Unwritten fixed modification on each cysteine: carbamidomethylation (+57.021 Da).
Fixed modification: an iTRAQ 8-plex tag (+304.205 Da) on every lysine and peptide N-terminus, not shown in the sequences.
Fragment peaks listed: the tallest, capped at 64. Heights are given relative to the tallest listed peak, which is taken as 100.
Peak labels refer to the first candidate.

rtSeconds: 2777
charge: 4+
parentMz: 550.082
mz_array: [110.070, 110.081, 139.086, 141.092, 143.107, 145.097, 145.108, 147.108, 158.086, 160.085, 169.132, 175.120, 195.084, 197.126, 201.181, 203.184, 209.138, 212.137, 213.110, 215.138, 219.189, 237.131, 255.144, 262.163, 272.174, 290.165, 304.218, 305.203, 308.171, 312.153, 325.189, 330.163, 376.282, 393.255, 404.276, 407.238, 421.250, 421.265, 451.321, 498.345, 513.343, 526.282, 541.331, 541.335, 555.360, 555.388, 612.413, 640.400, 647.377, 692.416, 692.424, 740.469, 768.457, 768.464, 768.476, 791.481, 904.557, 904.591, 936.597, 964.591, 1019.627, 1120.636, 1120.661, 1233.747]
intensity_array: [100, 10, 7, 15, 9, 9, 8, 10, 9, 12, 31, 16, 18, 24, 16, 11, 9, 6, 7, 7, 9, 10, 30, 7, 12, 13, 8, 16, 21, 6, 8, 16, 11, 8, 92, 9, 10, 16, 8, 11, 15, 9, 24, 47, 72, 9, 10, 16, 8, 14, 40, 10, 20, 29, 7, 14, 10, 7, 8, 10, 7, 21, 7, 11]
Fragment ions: {"y1": 175.120, "y2": 272.174, "y4": 498.345, "y5": 555.360, "y6": 692.424, "y7": 791.481, "y8": 904.557, "y10": 1120.636, "y11": 1233.747, "b1": 404.276, "b2": 541.335, "b3": 640.400, "b4": 768.464, "b6": 964.591, "b9++": 647.377, "y2-NH3": 255.144, "a1": 376.282, "a2": 513.343, "a3": 612.413, "a4": 740.469, "a6": 936.597, "internal-PV-CO": 169.132, "internal-PV": 197.126, "internal-IT": 215.138, "internal-HGL": 308.171, "internal-ITD-H2O": 312.153, "internal-VQP": 325.189, "internal-ITD": 330.163, "internal-LVHG": 407.238, "internal-PVITD": 526.282, "immonium H": 110.070}
Peptide candidates:
  VHVQPVITDLVHGLLPR | secure, 99%
PTMs: only the fixed ones
Elemental formula: C94[13C]7H169N28[15N]O25
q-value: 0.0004
Neutral mass: 2196.299 Da
Residues whose order the peaks leave open: P5-V6, T8-D9

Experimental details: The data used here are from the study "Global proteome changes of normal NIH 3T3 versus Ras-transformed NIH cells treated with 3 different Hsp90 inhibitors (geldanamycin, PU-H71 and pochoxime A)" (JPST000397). Sample origin: Mus musculus. Sample details: material: cultured fibroblast cells; time: 24 h treatment; medium: DMEM with 10% fetal bovine serum; mixed in run: normal NIH-3T3 and Ras-transformed NIH-3T3 cells treated with vehicle (DMSO), geldanamycin, PU-H71 or pochoxime A. Digestion enzyme: trypsin. Spectra from TripleTOF 5600.